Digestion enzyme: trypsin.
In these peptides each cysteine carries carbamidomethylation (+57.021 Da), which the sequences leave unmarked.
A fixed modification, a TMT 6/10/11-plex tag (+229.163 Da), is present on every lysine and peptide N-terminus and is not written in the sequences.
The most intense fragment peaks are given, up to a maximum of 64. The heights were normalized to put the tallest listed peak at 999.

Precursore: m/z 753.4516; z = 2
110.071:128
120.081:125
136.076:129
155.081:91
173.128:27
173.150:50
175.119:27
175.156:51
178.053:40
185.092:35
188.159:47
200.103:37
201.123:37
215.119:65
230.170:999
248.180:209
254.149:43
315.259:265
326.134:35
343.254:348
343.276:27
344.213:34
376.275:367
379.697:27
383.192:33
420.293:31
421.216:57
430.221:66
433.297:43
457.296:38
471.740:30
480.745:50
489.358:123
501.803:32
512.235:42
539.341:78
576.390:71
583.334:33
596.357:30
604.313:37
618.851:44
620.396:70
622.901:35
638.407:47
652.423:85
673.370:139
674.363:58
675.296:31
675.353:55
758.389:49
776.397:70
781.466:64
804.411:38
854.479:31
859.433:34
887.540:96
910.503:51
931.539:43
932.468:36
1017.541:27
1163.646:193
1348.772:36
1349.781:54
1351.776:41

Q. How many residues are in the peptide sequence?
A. A total of 9 residues.

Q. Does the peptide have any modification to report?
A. No, there is none to report.

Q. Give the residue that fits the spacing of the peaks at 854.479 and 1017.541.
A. Observed 163.062, residue mass 163.063, matched to tyrosine (Y).

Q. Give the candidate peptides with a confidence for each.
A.
1) LPGVEEYIK | 0.99

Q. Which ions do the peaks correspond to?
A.
| m/z | ion |
|---|---|
| 376.275 | y1 +K |
| 489.358 | y2 +I |
| 652.423 | y3 +Y |
| 781.466 | y4 +E |
| 910.503 | y5 +E |
| 1163.646 | y8 +PGV |
| 343.254 | b1 +L |
| 854.479 | b6 |
| 1017.541 | b7 +Y |
| 315.259 | a1 |
| 254.149 | int PGV |
| 383.192 | int PGVE |
| 512.235 | int PGVEE |
| 675.296 | int PGVEEY |
| 136.076 | immonium Y |
| 230.170 | cleaved tag |

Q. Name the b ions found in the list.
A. b1, b6 and b7.

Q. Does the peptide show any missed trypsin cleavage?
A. No missed sites.

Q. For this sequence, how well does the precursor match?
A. Calculated m/z: 753.4526; error: -1.3 ppm.